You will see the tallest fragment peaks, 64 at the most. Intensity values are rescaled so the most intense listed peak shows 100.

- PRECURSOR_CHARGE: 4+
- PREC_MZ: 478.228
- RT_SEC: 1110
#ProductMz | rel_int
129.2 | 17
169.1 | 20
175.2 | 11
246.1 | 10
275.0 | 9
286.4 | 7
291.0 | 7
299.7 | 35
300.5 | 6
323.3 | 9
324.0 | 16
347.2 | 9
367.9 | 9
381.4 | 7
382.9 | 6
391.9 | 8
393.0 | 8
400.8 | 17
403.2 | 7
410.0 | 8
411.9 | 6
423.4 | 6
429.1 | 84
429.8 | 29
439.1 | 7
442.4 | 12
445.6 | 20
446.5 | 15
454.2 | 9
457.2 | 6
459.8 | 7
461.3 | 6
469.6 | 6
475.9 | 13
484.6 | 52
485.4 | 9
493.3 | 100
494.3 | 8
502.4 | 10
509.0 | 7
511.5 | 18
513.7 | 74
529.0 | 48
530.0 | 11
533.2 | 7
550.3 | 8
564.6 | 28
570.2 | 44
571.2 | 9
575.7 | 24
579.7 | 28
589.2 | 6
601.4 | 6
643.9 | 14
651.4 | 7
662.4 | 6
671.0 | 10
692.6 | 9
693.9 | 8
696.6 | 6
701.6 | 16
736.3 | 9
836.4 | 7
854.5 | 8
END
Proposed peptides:
1) GQWHDETAQGSDRPVAR (0.99)
Modified residues: none | Elemental formula: C79H120N28O28 | Monoisotopic mass: 1908.8827 Da | Intensity explained: 48% | Source protein: DUF2188 domain-containing protein (KEC54_01345, A0A1P8QLF0) | Position in protein: 60-76 | Organism: Methylorubrum extorquens | Observed mass: 1908.883 Da | Residues the ladder does not order: G1-W3, E6-T7, S11-D12, P14-V15
Annotated peaks:
m/z 169.1: b2-NH3
m/z 175.2: y1
m/z 246.1: y2
m/z 299.7: y5²⁺
m/z 400.8: y7²⁺
m/z 429.1: y8²⁺
m/z 442.4: y4
m/z 454.2: b8-H2O²⁺
m/z 493.3: y9²⁺
m/z 509.0: b4
m/z 513.7: y14³⁺
m/z 529.0: y10²⁺
m/z 579.7: y11²⁺ or b16³⁺
m/z 643.9: y12²⁺
m/z 701.6: y13²⁺
m/z 736.3: b6-NH3
m/z 836.4: b7-H2O

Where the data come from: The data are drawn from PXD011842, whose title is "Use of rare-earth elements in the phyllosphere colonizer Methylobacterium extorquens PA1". The sample was sourced from Methylorubrum extorquens PA1. The sample: strain: PA1; material: bacterial cells; setting: in planta (Arabidopsis thaliana phyllosphere). The protease used was trypsin. Data were collected with HCD fragmentation on Orbitrap Fusion. Fragment m/z values are accurate only to about 0.5.